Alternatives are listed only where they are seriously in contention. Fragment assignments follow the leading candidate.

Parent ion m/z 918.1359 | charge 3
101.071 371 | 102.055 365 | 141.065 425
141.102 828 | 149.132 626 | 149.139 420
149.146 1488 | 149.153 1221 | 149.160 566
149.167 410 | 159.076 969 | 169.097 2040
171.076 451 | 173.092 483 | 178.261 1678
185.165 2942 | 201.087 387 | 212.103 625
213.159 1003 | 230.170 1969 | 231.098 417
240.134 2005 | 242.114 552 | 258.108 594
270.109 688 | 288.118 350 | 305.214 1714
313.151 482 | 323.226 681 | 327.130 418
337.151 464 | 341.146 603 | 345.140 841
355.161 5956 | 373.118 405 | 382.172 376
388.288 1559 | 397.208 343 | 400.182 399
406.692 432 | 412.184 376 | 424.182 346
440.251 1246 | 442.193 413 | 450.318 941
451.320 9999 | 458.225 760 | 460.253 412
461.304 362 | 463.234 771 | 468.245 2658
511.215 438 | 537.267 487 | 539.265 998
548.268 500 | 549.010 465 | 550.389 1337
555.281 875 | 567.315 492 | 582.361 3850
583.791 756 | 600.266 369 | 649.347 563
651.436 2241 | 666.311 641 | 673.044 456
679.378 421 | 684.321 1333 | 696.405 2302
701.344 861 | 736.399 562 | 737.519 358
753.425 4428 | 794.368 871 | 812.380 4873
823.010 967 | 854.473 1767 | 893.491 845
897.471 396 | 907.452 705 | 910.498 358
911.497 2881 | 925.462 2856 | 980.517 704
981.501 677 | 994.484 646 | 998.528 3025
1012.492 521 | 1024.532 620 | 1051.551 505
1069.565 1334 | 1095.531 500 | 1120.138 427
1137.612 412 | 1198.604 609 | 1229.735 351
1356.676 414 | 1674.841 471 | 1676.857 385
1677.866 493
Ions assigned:
451.32: y1
582.36: y2
696.41: y3
753.43: y4
854.47: y5
911.50: y6
998.53: y7
1069.57: y8
1198.60: y9
1356.68: y11
213.16: b2
567.32: b6
1024.53: b10
1137.61: b11
679.38: y3-NH3
736.40: y4-NH3
893.49: y6-H2O
980.52: y7-H2O
981.50: y7-NH3
1051.55: y8-H2O
185.17: a2
240.13: internal-PAA
258.11: internal-AAD
270.11: internal-GTE-H2O
288.12: internal-GTE
327.13: internal-SEQ-H2O
345.14: internal-SEQ
355.16: internal-PAAD
458.23: internal-LSEQ
468.25: internal-PAADL
555.28: internal-PAADLS
101.07: imm Q
102.06: imm E
305.21: whole tag
Putative peptide: VIPAADLSEQISTAGTEASGTGNMK(+304.21) - secure, 99%
Chemical formula: C109[13C]7H195N29[15N]2O43S; Cleavages seen: 14 of 24; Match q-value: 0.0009; Observed mass: 2751.386 Da; Stretches of unproven order: V1-I2, P3-D6, L7-Q10, S12-A14, G15-T16

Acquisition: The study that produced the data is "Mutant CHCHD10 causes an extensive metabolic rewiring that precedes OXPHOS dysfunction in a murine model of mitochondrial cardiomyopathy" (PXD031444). Organism(s): Mus musculus. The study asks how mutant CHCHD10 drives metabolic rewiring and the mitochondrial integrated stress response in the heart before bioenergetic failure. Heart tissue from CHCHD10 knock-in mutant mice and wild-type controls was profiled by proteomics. Sample details: material: heart. Protease: trypsin. Peptides were fragmented with HCD and the spectra were recorded on Orbitrap Fusion Lumos.